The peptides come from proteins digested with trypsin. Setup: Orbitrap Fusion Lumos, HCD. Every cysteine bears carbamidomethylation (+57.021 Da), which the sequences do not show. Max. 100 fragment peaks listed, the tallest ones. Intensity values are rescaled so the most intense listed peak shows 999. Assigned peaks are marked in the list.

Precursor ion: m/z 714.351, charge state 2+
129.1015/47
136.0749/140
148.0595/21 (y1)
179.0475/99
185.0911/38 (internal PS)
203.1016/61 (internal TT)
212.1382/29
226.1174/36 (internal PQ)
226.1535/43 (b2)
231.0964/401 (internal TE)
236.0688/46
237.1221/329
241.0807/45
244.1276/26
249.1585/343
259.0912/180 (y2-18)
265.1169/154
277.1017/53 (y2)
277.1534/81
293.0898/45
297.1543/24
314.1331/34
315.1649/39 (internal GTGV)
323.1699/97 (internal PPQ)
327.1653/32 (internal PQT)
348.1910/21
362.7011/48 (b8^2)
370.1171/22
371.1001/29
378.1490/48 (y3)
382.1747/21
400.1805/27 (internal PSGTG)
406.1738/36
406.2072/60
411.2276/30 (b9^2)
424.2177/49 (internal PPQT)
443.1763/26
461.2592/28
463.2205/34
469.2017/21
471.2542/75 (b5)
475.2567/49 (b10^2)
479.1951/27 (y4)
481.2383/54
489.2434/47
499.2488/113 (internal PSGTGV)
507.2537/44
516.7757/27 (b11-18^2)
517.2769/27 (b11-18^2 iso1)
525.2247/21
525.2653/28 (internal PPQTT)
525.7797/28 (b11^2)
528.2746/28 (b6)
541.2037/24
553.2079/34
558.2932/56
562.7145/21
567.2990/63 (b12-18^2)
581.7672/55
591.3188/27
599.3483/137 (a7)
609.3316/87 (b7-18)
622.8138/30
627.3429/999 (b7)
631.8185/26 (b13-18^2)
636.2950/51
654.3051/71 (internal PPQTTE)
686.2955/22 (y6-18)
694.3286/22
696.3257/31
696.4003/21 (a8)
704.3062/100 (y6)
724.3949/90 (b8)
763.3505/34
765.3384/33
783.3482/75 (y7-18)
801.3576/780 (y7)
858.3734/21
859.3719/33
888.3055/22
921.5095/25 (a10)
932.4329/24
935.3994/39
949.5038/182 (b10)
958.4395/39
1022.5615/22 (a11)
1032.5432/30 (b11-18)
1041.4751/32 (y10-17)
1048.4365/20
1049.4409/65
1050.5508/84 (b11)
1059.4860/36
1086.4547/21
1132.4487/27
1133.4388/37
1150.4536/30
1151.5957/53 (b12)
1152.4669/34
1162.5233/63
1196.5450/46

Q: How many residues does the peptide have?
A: Residues: 14.

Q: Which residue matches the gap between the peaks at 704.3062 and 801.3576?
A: Gap of 97.0514 observed, consistent with residue mass 97.0528 for proline (P).

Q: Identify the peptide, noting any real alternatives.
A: KPSGTGVPPQTTEE (99%)

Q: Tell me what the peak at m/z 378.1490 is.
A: m/z 378.1490 is labelled y3, which refers to the last 3 residues (TEE), charge 1+.